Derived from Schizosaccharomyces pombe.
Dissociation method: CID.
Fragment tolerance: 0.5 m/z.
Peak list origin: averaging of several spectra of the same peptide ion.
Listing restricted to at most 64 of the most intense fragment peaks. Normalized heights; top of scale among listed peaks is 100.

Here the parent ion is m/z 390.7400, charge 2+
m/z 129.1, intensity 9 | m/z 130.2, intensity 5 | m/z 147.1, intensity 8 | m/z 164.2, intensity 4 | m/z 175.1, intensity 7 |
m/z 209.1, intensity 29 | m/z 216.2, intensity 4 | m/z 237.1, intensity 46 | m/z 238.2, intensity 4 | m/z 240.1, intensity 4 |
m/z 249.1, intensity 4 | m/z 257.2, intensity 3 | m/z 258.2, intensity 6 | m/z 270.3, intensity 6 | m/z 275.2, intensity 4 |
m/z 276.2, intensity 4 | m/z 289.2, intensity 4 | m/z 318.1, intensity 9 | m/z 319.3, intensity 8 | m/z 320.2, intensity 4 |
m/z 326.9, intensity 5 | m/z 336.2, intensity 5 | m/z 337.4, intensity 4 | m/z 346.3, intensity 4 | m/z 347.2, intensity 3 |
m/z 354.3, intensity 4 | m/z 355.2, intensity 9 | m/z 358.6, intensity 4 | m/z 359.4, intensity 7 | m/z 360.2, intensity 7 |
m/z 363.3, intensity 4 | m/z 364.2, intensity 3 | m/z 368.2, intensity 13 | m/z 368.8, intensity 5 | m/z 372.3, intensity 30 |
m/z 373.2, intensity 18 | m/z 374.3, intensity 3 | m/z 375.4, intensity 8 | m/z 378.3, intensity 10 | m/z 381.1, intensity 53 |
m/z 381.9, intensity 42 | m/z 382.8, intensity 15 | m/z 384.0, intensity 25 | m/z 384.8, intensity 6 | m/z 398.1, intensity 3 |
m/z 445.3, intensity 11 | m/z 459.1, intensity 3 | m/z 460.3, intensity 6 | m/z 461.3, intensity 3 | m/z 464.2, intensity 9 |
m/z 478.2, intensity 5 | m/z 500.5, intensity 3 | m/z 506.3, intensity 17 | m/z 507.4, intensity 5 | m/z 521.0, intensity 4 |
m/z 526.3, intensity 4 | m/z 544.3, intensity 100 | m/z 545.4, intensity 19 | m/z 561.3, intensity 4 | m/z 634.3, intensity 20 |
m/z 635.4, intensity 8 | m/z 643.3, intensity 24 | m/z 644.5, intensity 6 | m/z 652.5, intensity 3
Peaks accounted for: [(147.1, "y1 +K"), (275.2, "y2 +Q"), (445.3, "y4 +GI"), (544.3, "y5 +V"), (643.3, "y6 +V"), (237.1, "b2 +HV"), (336.2, "b3 +V"), (506.3, "b5 +GI"), (634.3, "b6 +Q"), (129.1, "y1-H2O"), (318.1, "b3-H2O"), (209.1, "a2"), (507.4, "b5 M+1"), (545.4, "y5 M+1"), (635.4, "b6 M+1")]
Hits:
1) HVVGIQK	very strong
Mods: none
Chemical formula: C35H61N11O9
Theoretical neutral mass: 779.4654 Da
Bonds covered: 5 of 6
Protein: Protein sof1 (sof1, O74340)
Taxon: Schizosaccharomyces pombe